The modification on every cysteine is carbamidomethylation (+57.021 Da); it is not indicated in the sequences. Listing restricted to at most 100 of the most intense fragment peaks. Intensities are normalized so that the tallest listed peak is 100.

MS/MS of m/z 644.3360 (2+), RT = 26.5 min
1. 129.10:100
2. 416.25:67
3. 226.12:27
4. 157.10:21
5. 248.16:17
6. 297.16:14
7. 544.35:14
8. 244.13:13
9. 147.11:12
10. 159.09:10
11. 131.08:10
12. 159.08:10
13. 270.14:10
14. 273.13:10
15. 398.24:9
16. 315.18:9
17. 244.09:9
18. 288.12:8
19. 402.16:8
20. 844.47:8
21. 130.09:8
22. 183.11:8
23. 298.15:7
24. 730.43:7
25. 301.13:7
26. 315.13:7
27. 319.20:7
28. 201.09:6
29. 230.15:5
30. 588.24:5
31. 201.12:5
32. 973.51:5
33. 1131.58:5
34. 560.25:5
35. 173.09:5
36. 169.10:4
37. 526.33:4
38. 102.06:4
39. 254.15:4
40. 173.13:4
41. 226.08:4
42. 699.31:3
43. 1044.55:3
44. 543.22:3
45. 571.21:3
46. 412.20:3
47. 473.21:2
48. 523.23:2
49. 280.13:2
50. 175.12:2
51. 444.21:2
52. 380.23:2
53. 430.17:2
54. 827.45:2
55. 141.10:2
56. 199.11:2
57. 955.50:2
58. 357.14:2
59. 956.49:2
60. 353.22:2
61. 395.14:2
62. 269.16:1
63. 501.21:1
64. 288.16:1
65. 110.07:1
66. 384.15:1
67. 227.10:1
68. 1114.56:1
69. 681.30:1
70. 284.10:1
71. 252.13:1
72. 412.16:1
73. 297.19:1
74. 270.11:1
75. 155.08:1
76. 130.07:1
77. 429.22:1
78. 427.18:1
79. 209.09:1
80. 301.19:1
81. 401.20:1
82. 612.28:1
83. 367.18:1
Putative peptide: [Carbamyl]-ISAENWKPATK
Probability: 0.99
Other candidates: n/a
Theoretical neutral mass: 1286.6619 Da
Precursor error: -3.5 ppm
Share of listed intensity explained: 85%
Bonds covered: 10 of 10
Observed mass: 1286.657 Da
Stretches of unproven order: none
Ions assigned:
immonium E	102.06
a1	129.10
y1-NH3	130.09
internal SA-CO	131.08
internal PA-CO	141.10
y1	147.11
internal AT-H2O	155.08
b1	157.10
internal SA	159.08
immonium W	159.09
internal PA	169.10
internal AT	173.09
internal AE	201.09
internal EN-H2O	226.08
b2-H2O	226.12
y2-H2O	230.15
internal EN	244.09
b2	244.13
y2	248.16
internal PAT-H2O	252.13
internal SAE-H2O	270.11
internal PAT	270.14
internal NW-CO	273.13
internal SAE	288.12
b3-H2O	297.16
internal KPA	297.19
internal NW	301.13
y3-H2O	301.19
internal AEN	315.13
internal WK	315.18
y3	319.20
y4-H2O	398.24
internal SAEN	402.16
internal ENW-H2O	412.16
y4	416.25
internal NWK	429.22
internal ENW	430.17
b4	444.21
internal AENW	501.21
y5-H2O	526.33
y5	544.35
y6	730.43
y7-NH3	827.45
y7	844.47
y8-H2O	955.50
y8-NH3	956.49
y8	973.51
y9	1044.55
y10-NH3	1114.56
y10	1131.58

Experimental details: The material is from Homo sapiens. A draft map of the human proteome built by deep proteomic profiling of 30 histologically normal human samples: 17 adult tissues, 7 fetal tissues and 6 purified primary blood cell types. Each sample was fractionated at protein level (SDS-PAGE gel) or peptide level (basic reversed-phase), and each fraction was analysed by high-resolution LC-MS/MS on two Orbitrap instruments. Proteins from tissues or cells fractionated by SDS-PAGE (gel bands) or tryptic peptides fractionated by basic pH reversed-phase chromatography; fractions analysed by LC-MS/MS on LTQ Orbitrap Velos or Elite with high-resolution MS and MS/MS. Sample conditions: clinical group: histologically normal; time: adult; material: monocytes; extract: basic reversed-phase peptide fractionation; method: basic reversed-phase fractionation, LTQ Orbitrap Velos; fraction: 03. The experiment used HCD for fragmentation.